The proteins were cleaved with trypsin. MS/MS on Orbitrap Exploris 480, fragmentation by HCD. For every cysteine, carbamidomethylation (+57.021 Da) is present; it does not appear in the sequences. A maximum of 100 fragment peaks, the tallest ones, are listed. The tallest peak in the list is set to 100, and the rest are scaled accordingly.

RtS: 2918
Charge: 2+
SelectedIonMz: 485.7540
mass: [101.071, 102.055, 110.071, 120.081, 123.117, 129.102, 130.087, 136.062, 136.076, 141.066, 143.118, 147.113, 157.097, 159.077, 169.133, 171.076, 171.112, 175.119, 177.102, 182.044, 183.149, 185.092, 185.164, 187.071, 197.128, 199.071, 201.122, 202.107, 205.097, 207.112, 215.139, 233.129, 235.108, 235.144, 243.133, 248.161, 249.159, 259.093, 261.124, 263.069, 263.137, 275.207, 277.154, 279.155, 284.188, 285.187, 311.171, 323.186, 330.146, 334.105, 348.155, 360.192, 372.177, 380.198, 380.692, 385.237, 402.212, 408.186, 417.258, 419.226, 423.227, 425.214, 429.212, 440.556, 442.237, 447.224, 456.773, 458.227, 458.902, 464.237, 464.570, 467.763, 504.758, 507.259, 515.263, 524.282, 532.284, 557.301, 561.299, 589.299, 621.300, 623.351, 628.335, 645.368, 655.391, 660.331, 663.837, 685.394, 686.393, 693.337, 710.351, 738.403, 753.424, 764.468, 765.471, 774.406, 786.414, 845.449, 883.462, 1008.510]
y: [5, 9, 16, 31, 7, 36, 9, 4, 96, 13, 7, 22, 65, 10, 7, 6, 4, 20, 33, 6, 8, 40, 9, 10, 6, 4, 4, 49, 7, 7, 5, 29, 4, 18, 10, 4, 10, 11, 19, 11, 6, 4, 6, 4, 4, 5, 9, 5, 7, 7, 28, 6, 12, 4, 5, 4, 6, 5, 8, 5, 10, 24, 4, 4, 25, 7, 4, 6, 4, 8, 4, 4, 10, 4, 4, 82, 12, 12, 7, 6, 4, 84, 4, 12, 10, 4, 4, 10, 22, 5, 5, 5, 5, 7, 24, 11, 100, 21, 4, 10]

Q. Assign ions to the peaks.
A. 136.076 Imm-Y; 157.097 a2+; 175.119 y1+; 185.092 b2+; 233.129 internal PY-CO; 235.144 internal YV-CO; 261.124 internal PY; 263.137 internal YV; 330.146 b3-H2O+; 348.155 b3+; 360.192 internal PYV; 408.186 y3-NH3+; 419.226 a4+; 425.214 y3+; 429.212 b4-H2O+; 442.237 y7++; 447.224 b4+; 507.259 y4-NH3+; 524.282 y4+; 623.351 y5+; 786.414 y6+; 883.462 y7+

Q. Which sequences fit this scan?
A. SPYVVSYR
Match confidence: almost certain, 99%
Likely also present: ADM[+15.9949]LYAEIDRNK [z=3] - 147.113 y1+; 187.071 b2+; 334.105 b3+; 417.258 y3+; 532.284 y4+; 645.368 y5+; 774.406 y6+; 845.449 y7+; 1008.510 y8+